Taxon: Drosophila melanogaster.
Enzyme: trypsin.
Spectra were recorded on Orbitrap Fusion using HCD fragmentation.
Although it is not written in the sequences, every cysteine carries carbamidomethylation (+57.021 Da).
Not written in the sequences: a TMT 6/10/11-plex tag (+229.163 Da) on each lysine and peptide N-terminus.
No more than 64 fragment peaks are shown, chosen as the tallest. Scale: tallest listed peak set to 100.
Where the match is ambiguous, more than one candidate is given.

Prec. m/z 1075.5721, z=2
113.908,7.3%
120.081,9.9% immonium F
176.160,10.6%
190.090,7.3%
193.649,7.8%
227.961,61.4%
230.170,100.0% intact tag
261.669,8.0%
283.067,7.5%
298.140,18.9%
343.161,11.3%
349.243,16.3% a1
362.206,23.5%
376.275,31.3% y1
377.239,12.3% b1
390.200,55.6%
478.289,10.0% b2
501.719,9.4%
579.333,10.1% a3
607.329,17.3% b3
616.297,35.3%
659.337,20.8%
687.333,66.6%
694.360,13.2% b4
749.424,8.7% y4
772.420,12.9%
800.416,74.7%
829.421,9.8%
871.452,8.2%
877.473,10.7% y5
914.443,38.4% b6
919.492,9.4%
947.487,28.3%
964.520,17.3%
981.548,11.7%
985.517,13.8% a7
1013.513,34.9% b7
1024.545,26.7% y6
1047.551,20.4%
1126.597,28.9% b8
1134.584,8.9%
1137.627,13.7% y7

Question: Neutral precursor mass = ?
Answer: 2149.130 Da = 2 × (m/z − 1.00728).

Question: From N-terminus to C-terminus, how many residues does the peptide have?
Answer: A total of 14 residues.

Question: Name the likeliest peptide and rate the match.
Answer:
#1 FTESYGVIFQCNVK | secure, 99%

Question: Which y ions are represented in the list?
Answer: y1, y4, y5, y6 and y7.

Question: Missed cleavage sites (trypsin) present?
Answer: No, none.

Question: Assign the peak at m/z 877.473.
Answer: The annotation at m/z 877.473 is y5, which stands for the last 5 residues (QCNVK), charge 1+.